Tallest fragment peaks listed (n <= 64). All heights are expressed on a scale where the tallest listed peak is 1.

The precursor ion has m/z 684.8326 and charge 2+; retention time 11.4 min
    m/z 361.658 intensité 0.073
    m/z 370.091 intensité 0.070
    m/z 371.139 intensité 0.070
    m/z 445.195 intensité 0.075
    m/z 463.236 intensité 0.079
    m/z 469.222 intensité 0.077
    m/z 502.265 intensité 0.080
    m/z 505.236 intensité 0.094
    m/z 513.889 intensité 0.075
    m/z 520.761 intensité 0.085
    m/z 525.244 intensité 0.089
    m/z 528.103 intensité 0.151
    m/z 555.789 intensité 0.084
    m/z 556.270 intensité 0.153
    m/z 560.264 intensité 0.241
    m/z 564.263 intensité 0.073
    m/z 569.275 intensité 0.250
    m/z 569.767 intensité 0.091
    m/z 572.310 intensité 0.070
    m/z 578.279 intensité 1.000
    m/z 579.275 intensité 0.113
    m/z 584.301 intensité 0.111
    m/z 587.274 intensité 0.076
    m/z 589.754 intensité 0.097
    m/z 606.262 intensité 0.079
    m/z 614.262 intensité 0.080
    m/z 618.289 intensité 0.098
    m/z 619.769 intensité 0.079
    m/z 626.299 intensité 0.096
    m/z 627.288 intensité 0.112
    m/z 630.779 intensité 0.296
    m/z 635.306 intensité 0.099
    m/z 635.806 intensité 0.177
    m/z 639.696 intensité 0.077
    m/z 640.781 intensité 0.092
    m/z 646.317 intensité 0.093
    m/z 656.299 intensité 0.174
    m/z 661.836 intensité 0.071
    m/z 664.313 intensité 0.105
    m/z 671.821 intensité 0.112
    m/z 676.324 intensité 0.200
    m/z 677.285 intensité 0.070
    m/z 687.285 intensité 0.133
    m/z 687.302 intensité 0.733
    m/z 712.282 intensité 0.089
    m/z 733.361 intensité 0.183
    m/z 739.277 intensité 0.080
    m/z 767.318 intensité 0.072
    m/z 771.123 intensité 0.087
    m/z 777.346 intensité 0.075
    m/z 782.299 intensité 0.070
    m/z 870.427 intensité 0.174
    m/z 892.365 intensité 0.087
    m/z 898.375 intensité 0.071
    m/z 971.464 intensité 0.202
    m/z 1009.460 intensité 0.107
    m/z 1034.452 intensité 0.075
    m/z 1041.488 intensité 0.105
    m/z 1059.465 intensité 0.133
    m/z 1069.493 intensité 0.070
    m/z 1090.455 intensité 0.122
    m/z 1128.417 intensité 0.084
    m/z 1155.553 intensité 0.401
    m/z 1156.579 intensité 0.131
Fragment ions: 733.361 -> y6, 870.427 -> y7 +H, 971.464 -> y8 +T, 1155.553 -> y10 +PS, 578.279 -> y10++, 635.306 -> y11++ +N, 1041.488 -> y9-NH3, 520.761 -> y9-H2O++, 569.275 -> y10-H2O++, 569.767 -> y10-NH3++, 626.299 -> y11-H2O++, 618.289 -> b6-H2O, 676.324 -> p-NH3++
Likeliest peptide: VNPSTHTENELK
Confidence: probable, 85%
Molecular formula: C57H93N17O22
Intensity explained: 34%

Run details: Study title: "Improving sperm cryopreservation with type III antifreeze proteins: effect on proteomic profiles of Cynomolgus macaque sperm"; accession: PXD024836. Sample details: organism: Macaca fascicularis; material: sperm. Protease: trypsin. Mass spectrometer: timsTOF Pro.